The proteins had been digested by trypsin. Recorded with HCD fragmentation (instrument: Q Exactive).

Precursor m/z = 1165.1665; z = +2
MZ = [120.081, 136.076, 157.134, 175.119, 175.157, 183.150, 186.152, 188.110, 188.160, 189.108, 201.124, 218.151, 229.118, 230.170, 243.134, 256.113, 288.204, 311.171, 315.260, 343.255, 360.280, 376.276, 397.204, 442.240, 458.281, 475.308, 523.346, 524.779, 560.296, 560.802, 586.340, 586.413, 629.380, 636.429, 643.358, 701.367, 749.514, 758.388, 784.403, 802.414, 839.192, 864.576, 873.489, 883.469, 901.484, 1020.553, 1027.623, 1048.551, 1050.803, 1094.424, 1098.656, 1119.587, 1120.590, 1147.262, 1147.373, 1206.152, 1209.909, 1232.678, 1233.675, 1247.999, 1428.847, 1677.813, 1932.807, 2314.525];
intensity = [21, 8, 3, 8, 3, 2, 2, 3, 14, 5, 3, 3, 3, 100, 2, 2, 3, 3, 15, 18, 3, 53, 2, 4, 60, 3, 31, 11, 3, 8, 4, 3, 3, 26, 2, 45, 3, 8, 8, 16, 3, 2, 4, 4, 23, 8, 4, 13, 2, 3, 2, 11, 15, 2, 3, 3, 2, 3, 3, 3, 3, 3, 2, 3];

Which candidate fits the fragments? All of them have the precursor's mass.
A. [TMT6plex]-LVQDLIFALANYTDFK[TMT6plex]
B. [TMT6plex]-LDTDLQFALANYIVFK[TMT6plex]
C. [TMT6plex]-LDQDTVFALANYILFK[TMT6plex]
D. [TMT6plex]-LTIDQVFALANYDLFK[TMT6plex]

The answer is C. Matching b and y ions: 3 for A, 4 for B, 14 for C and 4 for D.

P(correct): 0.99
What each peak is: [(230.17, "intact tag"), (458.28, "b2"), (376.28, "y1"), (701.37, "b4"), (523.35, "y2"), (636.43, "y3"), (901.48, "b6"), (120.08, "imm F"), (343.26, "b1"), (802.41, "b5"), (315.26, "a1"), (1120.59, "b8 iso1"), (1048.55, "b7"), (1119.59, "b8"), (136.08, "imm Y"), (784.40, "b5-H2O"), (1020.55, "a7"), (873.49, "a6"), (586.34, "b3"), (883.47, "b6-H2O"), (1428.85, "y10"), (1233.68, "b9 iso1"), (201.12, "internal-TV"), (1232.68, "b9"), (749.51, "y4")]